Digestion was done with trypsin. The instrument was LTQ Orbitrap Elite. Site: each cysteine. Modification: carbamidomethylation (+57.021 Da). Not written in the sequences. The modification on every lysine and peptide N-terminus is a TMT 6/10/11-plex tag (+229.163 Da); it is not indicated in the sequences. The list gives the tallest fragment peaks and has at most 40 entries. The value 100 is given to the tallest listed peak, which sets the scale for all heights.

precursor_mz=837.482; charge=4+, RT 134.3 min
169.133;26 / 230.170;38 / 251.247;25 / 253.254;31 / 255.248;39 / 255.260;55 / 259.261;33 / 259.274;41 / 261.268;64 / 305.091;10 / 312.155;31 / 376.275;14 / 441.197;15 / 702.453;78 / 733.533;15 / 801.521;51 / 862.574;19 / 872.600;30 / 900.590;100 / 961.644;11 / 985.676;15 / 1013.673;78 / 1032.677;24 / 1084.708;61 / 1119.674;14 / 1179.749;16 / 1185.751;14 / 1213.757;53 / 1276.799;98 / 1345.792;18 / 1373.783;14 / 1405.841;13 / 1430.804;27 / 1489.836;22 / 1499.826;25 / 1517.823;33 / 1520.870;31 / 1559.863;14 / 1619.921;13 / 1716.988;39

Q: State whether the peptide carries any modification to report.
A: The answer is no.

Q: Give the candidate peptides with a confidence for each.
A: KDVVIAECGSLPVDEPFAVEKK (almost certain, 99%)

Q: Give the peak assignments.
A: 230.170 -> intact tag, 305.091 -> CGS internal, 312.155 -> PVD internal, 376.275 -> y1, 441.197 -> PVDE internal, 702.453 -> b2, 733.533 -> y2, 801.521 -> b3, 862.574 -> y3, 872.600 -> a4, 900.590 -> b4, 961.644 -> y4, 985.676 -> a5, 1013.673 -> b5, 1032.677 -> y5, 1084.708 -> b6, 1179.749 -> y6, 1185.751 -> a7, 1213.757 -> b7, 1276.799 -> y7, 1345.792 -> a8, 1373.783 -> b8, 1405.841 -> y8, 1430.804 -> b9, 1489.836 -> a10, 1499.826 -> b10-18, 1517.823 -> b10, 1520.870 -> y9, 1716.988 -> y11

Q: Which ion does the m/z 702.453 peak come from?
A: At m/z 702.453: b2, corresponding to the first 2 residues (KD), charge 1+.

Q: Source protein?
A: Peptidyl-prolyl cis-trans isomerase (MGAL_10B022338, A0A8B6C6Z2), residues 183 to 204.